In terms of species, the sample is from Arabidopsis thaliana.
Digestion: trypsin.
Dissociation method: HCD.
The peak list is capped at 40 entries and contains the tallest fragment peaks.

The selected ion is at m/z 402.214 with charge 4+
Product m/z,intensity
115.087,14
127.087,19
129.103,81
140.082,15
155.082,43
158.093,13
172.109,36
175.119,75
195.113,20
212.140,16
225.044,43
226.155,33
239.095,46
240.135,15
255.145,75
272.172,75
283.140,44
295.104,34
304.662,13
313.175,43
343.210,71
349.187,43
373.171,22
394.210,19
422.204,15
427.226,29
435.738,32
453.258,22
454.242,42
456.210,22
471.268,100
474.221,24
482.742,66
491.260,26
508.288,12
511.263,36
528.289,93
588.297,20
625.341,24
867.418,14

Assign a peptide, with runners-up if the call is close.
KEDTPKPGQPGQAPR [0.99]

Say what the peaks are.
mz,ion
127.09,int PG-CO
155.08,int PG
158.09,y1-NH3
172.11,y3++
175.12,y1
226.16,int PK
240.14,b2-H2O
255.15,y2-NH3
272.17,y2
283.14,int PGQ
304.66,y6-NH3++
313.18,y6++
343.21,y3
373.17,b3
427.23,b8++
453.26,y4-H2O
454.24,y9++
456.21,b4-H2O
471.27,y4
474.22,b4
482.74,b9-NH3++
491.26,b9++
508.29,int PKPGQ
511.26,y5-NH3
528.29,y5
625.34,y6

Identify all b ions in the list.
b3, b4, b8 and b9.

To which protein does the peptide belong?
Small ribosomal subunit protein eS26y (RPS26A, P49206), residues 105 to 119 (shared; other genes: 2).

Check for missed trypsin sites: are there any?
Missed sites: 1, after K1.

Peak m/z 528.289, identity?
The ion at m/z 528.289 is y5, corresponding to the last 5 residues (GQAPR), charge 1+.